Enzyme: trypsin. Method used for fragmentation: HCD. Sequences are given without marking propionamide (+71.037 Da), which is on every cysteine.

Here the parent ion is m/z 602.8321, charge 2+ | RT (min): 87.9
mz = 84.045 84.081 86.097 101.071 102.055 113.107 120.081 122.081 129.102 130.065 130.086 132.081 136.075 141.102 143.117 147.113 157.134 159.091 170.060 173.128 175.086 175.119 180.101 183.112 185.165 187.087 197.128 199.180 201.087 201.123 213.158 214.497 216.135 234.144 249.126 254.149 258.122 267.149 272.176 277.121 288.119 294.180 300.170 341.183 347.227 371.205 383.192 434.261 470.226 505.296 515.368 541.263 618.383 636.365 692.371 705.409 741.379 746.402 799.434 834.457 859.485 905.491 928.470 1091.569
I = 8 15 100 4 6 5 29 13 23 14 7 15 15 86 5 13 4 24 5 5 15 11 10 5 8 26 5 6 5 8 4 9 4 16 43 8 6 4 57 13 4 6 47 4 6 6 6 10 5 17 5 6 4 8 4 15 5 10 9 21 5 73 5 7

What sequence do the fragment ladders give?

Since the precursor at m/z 602.8321 has charge 2+, its neutral mass is 1203.650 Da.

y series, C-terminal residue first, counted from water plus a proton (19.018):
y1 147.113: +128.095 = K
y2 234.144: +87.031 = S
y3 347.227: +113.083 = L/I
y4 434.261: +87.034 = S
y5 505.296: +71.035 = A
y6 618.383: +113.087 = L/I
y7 705.409: +87.026 = S
y8 834.457: +129.048 = E
y9 905.491: +71.034 = A
y10 1091.569: +186.078 = W
Gap from the last y ion to MH+: 113.09 = L/I

b-ion series, N-terminus onward, starting at 1.007 (a proton):
b2 300.170: +299.163 = a gap consistent with L/I + W
b3 371.205: +71.035 = A

Match = LWAESIASISK, mass (calc.) = 1203.650 Da. The ladders do not distinguish L from I.

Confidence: 0.99
Marked peaks: 84.05 = Imm-E-H2O; 84.08 = Imm-K-NH3; 86.10 = Imm-L/I; 102.06 = Imm-E; 129.10 = y1-H2O; 130.09 = y1-NH3; 147.11 = y1; 159.09 = Imm-W; 173.13 = int. SI-CO; 183.11 = int. SI-H2O; 201.09 = int. AE; 201.12 = int. SI; 216.14 = y2-H2O; 234.14 = y2; 258.12 = int. WA; 272.18 = a2; 288.12 = int. AES; 300.17 = b2; 347.23 = y3; 371.21 = b3; 434.26 = y4; 505.30 = y5; 618.38 = y6; 705.41 = y7; 834.46 = y8; 905.49 = y9; 1091.57 = y10